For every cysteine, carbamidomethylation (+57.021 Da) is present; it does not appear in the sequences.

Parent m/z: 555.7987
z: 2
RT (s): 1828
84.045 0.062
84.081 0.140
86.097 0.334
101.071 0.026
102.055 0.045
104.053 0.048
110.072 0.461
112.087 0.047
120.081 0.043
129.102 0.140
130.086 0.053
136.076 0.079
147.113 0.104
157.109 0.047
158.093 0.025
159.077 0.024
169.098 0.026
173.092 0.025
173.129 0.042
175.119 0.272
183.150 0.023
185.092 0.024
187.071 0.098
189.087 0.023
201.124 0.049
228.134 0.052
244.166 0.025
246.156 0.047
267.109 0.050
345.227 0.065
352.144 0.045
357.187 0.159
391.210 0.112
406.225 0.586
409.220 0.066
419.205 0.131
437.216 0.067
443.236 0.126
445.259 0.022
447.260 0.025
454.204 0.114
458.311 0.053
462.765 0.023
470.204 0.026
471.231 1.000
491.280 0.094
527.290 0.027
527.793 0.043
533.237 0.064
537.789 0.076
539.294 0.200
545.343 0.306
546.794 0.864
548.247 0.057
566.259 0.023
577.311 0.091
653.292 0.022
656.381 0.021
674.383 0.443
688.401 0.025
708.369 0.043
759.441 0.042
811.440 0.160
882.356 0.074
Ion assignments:
84.045  imm E-H2O
86.097  imm L/I
102.055  a1
110.072  imm H
112.087  imm R-NH3
157.109  y1-H2O
158.093  y1-NH3
159.077  a2
173.129  internal-SI-CO
175.119  y1
187.071  b2
201.124  internal-SI
246.156  y2
267.109  internal-HE
345.227  y3
406.225  y7++
409.220  a4
419.205  b4-H2O
437.216  b4
458.311  y4
462.765  y8++
491.280  y9++
545.343  y5
546.794  precursor-H2O++
548.247  b5-H2O
566.259  b5
653.292  b6
656.381  y6-H2O
674.383  y6
811.440  y7
Candidate: EGLHESIVAR
How sure: 0.99
Other candidates: none
Modified residues: none; Share of listed intensity explained: 59%; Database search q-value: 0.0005; Observed mass: 1109.583 Da; Stretches of unproven order: none

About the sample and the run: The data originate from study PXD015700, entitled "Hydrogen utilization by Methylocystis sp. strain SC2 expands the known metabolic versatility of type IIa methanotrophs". Material from Methylocystis hydrogenophila was analysed. Recorded for this sample: strain: SC2; material: cells. The proteins were cleaved with trypsin. Mass spectrometer: Q Exactive.